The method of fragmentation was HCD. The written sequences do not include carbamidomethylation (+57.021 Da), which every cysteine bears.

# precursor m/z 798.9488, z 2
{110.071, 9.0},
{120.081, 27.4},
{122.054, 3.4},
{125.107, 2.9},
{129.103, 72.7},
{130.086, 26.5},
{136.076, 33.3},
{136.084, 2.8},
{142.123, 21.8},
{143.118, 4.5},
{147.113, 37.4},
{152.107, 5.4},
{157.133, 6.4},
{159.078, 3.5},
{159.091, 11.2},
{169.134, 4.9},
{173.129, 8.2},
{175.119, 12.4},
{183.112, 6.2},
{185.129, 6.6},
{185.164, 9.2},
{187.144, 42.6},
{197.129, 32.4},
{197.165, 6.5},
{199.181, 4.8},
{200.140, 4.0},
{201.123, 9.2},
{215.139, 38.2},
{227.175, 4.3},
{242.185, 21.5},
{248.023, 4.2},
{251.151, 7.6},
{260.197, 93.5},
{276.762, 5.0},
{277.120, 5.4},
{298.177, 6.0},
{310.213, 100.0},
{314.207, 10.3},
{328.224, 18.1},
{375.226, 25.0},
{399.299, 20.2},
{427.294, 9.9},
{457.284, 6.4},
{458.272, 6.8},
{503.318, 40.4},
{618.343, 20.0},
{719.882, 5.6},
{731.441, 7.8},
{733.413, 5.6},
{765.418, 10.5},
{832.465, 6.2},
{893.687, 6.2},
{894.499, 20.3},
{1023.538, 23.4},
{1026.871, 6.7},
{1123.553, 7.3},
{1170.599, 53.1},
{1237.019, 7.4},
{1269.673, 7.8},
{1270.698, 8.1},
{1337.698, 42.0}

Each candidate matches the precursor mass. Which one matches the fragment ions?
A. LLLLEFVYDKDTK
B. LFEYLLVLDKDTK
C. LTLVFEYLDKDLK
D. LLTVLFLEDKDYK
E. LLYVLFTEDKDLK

LTLVFEYLDKDLK (C). Looking at matched b and y ions, we get 2 for A, 1 for B, 14 for C, 6 for D and 7 for E.

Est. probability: 0.99
Labelled peaks: b3-H2O at 310.21 | y2 at 260.20 | y1-H2O at 129.10 | y9 at 1170.60 | a2 at 187.14 | b11 at 1337.70 | y4 at 503.32 | b2 at 215.14 | y1 at 147.11 | imm. Y at 136.08 | b2-H2O at 197.13 | imm. F at 120.08 | y1-NH3 at 130.09 | y3 at 375.23 | y8 at 1023.54 | y2-H2O at 242.19 | y7 at 894.50 | a4 at 399.30 | y5 at 618.34 | b3 at 328.22 | internal TLV at 314.21 | b4 at 427.29 | y10 at 1269.67 | y6 at 731.44 | y12-H2O^2 at 733.41 | internal FE at 277.12